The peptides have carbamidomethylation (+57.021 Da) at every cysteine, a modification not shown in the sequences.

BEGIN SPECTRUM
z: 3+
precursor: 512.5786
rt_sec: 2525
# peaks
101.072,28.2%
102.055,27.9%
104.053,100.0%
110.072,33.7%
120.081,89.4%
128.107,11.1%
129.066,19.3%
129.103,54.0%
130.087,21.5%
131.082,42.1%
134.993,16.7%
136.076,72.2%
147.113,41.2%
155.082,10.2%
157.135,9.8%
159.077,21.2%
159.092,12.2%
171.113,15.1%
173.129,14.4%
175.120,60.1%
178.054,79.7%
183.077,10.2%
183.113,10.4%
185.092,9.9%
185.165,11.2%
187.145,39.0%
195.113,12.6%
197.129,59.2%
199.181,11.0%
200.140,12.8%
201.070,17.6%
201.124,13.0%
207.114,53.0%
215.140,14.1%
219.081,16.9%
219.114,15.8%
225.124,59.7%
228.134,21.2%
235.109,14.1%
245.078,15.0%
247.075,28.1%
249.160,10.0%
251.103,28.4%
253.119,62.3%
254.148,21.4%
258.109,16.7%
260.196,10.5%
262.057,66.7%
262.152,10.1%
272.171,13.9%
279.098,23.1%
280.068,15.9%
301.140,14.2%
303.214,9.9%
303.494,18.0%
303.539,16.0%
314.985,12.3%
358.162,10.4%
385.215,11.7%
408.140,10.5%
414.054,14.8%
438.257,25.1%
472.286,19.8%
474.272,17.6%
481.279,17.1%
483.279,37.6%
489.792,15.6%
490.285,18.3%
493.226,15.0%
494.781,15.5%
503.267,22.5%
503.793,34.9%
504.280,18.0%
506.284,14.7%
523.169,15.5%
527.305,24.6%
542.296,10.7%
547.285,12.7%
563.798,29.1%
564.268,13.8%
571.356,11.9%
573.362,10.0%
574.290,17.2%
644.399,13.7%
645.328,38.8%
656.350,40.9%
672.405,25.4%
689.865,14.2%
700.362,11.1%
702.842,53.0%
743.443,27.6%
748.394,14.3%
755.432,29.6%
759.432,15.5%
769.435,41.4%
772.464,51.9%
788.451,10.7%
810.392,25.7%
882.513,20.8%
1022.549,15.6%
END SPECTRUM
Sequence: MDYDELLESHKR (confidence 99%)
Formula: C65H102N18O23S
Precursor error: +3.5 ppm
Share of listed intensity explained: 27%
Bond coverage: 10 of 11
Protein: Glucose-1-phosphate adenylyltransferase (glgC, A0ABT6TEQ3)
Protein positions: 133-144
Interpreted peaks: {"immonium E": 102.055, "immonium M": 104.053, "immonium H": 110.072, "immonium Y": 136.076, "y1+": 175.120, "a2+": 219.081, "b2+": 247.075, "y2+": 303.214, "internal DEL": 358.162, "y6++": 385.215, "internal YDE": 408.140, "y8++": 506.284, "internal DYDE": 523.169, "y4+": 527.305, "y9++": 563.798, "y10++": 645.328, "y5+": 656.350, "y11++": 702.842, "y6+": 769.435, "y7+": 882.513}

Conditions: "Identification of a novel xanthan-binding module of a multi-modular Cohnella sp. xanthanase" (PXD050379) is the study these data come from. The sample comes from Cohnella sp. Experimental condition: strain: 56 VKM B-36720; genome: JAZDQE000000000; material: culture supernatant (secretome); extract: in-gel tryptic digest. Enzyme used for proteolysis: trypsin. Fragmentation was carried out by HCD, with Q Exactive HF as the instrument.